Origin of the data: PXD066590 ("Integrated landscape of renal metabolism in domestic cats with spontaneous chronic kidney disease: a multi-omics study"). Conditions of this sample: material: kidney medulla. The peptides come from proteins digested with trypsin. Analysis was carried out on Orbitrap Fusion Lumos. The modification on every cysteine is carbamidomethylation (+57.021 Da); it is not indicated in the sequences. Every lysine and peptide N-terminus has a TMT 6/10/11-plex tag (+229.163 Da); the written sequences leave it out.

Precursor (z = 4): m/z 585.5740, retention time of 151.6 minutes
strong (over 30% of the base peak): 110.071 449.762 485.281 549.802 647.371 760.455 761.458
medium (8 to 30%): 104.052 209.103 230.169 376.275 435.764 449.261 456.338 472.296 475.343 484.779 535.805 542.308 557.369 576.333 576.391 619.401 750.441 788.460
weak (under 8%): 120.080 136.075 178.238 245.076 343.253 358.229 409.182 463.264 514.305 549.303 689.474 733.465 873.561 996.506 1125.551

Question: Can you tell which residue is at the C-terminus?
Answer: That is lysine (K).

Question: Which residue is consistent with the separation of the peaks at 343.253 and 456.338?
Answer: A residue mass of 113.084, that of leucine or isoleucine (L/I), matches the observed gap of 113.085.

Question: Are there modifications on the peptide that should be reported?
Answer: Modifications to report: none.

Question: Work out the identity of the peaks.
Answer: 104.052 -> immonium M, 136.075 -> immonium Y, 230.169 -> cleaved tag, 343.253 -> b1, 376.275 -> y1, 456.338 -> b2, 475.343 -> y2, 576.391 -> y3, 619.401 -> b3, 689.474 -> y4, 750.441 -> b4, 873.561 -> y6, 996.506 -> b6, 1125.551 -> b7

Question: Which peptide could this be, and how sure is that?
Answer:
1. ILYMMDEINNPSLTVK - secure

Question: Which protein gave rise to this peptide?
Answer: Cytochrome c oxidase subunit 2 (MT-CO2, P48890), residues 83 to 98 (shared; other genes: 1).

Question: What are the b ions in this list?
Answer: b1, b2, b3, b4, b6 and b7.